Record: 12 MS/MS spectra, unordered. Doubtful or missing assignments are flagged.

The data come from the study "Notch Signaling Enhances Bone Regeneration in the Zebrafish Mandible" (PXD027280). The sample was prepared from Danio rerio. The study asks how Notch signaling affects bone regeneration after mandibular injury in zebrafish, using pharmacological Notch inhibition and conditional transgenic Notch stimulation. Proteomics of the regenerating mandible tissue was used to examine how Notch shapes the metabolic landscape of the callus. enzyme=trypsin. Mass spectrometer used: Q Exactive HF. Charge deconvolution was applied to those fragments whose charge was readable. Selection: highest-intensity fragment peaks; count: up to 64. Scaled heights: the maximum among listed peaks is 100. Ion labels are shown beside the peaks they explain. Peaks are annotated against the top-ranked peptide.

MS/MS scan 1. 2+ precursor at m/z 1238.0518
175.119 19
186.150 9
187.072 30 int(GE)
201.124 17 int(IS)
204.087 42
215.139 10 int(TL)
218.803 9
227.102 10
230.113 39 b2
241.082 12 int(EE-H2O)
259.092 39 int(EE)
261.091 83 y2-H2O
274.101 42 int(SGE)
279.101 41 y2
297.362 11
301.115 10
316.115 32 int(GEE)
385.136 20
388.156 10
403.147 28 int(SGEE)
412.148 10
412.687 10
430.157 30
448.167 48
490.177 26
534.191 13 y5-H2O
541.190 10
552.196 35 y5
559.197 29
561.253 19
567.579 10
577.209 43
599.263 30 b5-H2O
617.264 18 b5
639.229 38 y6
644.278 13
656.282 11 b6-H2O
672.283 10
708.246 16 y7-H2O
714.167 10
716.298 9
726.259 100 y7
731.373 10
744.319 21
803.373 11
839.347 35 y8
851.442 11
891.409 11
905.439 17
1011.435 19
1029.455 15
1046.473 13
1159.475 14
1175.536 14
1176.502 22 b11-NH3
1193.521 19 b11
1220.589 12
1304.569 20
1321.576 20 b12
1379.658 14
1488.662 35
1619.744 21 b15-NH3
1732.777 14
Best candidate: TQNSWGSGDLFQTTLISSSGEEM
Certainty: fairly confident
Error: -0.7 ppm
Intensity explained: 53%
Species: Danio rerio

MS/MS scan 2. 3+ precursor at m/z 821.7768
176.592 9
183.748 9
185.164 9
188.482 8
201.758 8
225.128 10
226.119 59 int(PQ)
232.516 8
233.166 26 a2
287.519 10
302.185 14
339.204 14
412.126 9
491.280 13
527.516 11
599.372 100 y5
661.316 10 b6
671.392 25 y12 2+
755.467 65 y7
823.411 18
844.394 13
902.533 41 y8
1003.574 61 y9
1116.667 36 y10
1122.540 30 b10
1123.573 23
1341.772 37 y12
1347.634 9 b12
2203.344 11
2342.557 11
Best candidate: LFEN(+0.98)GVSFNIPQITFGVPELLK
Certainty: leaning

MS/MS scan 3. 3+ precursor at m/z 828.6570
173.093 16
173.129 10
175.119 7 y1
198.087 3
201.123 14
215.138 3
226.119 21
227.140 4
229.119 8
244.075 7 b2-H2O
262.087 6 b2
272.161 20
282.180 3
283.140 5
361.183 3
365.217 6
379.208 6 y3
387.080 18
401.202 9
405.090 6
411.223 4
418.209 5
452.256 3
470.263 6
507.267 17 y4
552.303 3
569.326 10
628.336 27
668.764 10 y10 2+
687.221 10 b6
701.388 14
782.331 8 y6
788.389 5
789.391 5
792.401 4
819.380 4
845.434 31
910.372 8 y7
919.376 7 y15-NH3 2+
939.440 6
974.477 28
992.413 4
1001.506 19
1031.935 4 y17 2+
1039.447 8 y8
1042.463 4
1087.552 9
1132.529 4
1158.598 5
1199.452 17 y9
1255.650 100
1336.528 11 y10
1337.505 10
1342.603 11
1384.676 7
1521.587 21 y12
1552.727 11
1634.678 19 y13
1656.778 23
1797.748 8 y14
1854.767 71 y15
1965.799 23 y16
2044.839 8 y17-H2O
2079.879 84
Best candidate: C(+57.02)TC(+57.02)PQ(-17.03)GYLGQHC(+57.02)EQC(+57.02)DQGFR
Certainty: tentative

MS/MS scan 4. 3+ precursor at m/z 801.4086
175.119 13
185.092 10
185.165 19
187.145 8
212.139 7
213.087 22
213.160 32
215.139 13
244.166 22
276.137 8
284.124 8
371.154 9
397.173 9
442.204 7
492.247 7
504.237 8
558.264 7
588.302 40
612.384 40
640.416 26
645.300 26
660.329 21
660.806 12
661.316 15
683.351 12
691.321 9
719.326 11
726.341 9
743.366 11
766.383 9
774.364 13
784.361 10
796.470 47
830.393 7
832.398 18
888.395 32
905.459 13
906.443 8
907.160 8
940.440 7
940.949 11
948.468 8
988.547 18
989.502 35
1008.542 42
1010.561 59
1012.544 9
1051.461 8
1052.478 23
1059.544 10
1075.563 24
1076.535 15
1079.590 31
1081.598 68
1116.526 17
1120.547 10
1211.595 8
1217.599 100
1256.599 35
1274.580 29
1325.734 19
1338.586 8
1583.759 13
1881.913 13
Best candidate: unassigned

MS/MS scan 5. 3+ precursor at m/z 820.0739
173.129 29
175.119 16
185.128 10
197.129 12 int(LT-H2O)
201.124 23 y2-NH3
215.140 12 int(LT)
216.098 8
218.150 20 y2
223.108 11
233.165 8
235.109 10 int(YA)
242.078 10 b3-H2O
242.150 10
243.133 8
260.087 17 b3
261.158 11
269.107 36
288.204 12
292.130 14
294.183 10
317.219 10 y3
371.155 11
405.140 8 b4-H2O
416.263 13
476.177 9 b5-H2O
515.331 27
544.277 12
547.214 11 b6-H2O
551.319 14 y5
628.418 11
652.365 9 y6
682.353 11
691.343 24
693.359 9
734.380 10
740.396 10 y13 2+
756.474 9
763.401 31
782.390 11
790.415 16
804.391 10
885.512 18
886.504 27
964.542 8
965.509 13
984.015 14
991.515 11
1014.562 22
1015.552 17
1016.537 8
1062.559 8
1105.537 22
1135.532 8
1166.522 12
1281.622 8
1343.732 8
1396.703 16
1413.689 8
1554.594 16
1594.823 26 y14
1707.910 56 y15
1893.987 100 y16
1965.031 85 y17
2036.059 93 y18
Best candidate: DGSYAAWIDRPSSTWLTAYVAK
Certainty: confident
Error: +1.4 ppm
Intensity explained: 46%
Species: Danio rerio

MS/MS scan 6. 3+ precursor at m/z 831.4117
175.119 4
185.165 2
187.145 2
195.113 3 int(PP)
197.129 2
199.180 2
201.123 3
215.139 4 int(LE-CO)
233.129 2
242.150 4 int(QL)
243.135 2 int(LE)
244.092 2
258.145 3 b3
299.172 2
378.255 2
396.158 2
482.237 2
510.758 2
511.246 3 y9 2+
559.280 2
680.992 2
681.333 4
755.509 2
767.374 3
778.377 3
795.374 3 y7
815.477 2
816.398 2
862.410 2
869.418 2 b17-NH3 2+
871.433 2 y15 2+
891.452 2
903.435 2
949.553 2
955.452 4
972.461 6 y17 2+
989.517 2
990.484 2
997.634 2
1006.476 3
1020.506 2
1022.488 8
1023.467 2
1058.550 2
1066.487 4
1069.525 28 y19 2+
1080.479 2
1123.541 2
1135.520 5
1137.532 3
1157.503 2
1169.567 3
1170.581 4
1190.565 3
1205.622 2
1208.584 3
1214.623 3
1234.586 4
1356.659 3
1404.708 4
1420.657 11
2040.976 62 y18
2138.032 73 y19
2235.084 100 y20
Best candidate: SGIPPPSDRPPQLEPEGNFSGWK
Certainty: fairly confident
Error: +0.0 ppm
Intensity explained: 67%

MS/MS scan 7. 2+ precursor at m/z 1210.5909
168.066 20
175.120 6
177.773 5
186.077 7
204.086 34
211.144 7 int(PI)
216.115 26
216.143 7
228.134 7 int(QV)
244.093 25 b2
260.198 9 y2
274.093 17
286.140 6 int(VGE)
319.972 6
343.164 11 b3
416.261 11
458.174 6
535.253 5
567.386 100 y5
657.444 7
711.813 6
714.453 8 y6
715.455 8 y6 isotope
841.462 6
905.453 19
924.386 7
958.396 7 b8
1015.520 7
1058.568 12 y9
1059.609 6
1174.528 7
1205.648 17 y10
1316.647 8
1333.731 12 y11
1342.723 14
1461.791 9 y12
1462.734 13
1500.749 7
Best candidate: DQVGEENWQQFSEQFPPILK via the M+1 peak
Certainty: fairly confident
Intensity explained: 48%
Species: Danio rerio

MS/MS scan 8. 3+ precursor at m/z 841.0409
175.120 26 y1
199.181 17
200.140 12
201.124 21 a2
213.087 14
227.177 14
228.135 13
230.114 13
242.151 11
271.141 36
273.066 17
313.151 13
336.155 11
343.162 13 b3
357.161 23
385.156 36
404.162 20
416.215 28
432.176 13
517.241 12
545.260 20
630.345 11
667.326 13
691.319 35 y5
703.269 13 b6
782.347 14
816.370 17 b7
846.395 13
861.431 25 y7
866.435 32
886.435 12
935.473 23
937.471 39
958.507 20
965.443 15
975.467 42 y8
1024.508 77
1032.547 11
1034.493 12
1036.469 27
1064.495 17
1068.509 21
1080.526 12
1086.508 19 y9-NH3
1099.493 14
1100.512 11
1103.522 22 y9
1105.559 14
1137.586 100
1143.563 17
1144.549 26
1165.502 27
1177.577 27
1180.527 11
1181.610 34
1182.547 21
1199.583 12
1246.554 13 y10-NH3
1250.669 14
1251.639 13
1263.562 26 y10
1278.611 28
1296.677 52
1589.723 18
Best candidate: DINEC(+57.02)ALDPDIC(+57.02)QNGIC(+57.02)ENLR via the M+2 peak
Certainty: fairly confident
Intensity explained: 19%

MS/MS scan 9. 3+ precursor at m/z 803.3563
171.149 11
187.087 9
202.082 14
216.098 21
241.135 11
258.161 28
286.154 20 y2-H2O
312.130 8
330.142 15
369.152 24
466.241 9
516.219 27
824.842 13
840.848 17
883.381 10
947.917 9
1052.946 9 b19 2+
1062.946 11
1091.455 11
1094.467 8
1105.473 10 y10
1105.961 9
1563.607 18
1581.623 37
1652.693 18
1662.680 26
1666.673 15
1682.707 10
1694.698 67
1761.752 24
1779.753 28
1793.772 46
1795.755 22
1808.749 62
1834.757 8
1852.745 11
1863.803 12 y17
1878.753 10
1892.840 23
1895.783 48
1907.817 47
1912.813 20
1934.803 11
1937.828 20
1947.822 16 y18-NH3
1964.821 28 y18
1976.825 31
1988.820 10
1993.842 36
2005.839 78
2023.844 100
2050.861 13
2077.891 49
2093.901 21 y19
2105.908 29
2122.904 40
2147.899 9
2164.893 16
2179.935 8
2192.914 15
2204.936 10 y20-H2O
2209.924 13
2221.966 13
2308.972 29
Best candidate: K(+57.02)EETDDLADQTASDC(+57.02)LTPGER
Certainty: doubtful
Close rivals: KDTFMIFREEDGAESC(+57.02)SEEK [doubtful]; (+57.02)-KEETDDLADQTASDC(+57.02)LTPGER [doubtful]

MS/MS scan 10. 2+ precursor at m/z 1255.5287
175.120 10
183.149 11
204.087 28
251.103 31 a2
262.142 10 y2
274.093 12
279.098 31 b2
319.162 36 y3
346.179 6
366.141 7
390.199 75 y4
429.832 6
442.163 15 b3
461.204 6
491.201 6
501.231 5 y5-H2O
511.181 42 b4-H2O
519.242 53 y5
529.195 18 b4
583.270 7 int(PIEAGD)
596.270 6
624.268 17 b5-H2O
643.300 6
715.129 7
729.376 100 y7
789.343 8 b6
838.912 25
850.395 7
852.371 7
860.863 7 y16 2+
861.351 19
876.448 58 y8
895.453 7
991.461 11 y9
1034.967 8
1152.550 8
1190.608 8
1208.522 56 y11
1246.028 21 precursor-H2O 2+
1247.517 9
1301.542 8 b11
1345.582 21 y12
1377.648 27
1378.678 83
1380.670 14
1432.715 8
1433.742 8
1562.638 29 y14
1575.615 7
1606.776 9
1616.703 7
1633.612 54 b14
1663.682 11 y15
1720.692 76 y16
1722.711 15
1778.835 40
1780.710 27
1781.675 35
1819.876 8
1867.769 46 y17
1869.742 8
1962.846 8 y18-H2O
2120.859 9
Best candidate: DYYSLFGTGC(+57.02)HGC(+57.02)DFPIEAGDK via the M+1 peak
Certainty: confident
Intensity explained: 63%
Species: Danio rerio

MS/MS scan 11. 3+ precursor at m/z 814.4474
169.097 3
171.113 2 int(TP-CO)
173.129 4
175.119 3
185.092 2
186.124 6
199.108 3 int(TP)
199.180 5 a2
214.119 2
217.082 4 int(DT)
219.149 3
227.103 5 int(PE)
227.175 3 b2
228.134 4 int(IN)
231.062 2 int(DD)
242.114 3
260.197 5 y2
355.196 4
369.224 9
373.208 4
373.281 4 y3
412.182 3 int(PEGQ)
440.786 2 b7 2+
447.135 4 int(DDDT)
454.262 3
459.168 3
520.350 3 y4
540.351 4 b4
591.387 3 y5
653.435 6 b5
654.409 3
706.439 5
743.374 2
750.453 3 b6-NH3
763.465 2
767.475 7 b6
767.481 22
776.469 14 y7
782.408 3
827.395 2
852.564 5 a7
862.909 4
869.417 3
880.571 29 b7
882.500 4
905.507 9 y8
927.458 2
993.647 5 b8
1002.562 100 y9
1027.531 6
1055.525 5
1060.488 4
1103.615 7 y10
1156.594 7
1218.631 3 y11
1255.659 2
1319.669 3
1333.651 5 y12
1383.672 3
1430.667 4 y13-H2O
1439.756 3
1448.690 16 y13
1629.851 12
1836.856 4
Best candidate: LLK(+57.02)QINIIDDDTPEGQAFLLK
Certainty: tentative
Close rivals: (+57.02)-LLKQINIIDDDTPEGQAFLLK [doubtful]
The site of the modification is ambiguous.

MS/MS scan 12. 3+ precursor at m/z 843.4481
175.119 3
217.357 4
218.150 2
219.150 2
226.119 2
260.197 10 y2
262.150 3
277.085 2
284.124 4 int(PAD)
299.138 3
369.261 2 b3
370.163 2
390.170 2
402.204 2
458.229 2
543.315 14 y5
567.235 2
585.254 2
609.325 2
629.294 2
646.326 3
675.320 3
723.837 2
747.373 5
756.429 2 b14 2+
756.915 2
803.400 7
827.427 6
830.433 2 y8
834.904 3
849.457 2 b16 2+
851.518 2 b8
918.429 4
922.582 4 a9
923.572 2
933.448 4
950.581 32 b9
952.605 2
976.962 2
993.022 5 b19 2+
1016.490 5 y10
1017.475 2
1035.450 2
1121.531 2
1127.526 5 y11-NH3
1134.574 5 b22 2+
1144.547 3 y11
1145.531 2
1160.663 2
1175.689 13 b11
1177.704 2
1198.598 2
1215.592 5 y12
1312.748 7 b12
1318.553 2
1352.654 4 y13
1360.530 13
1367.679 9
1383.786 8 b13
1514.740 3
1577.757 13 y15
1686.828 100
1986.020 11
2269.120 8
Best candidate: VLRPQVSAVPQHAQGESAEPADLK via the M+1 peak
Certainty: fairly confident
Intensity explained: 38%
Species: Danio rerio